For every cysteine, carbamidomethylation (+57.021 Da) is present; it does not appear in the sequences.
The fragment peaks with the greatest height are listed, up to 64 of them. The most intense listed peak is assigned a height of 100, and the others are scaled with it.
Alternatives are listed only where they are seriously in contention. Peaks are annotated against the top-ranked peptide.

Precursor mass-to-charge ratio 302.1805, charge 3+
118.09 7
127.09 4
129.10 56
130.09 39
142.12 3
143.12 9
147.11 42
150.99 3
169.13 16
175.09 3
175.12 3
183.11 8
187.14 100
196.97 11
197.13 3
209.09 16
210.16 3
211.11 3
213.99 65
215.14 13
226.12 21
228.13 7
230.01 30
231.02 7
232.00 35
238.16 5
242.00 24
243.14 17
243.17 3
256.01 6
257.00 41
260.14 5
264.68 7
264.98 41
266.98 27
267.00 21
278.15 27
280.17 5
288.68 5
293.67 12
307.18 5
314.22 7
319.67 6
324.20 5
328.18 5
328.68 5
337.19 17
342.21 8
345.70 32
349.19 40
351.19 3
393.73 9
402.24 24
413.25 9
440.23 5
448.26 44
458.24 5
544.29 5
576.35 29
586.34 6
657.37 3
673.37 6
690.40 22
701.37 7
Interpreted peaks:
y1-H2O: 129.10
y1-NH3: 130.09
y1: 147.11
a2: 187.14
b2-H2O: 197.13
b2: 215.14
internal LN: 228.13
internal NK: 243.14
y2-H2O: 260.14
y2: 278.15
y5-NH3^2+: 280.17
y5^2+: 288.68
y6-NH3^2+: 337.19
internal NKV: 342.21
y6^2+: 345.70
y3: 349.19
y7-NH3^2+: 393.73
y7^2+: 402.24
internal NKVA: 413.25
y4: 448.26
y5: 576.35
y6-NH3: 673.37
y6: 690.40
Peptide: TLNKVAMK
Certainty: near certain
Other contenders: none
PTMs: none
Theoretical neutral mass: 903.5212 Da

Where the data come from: The sample is from Homo sapiens. Digestion enzyme: trypsin. Fragmentation was done with HCD.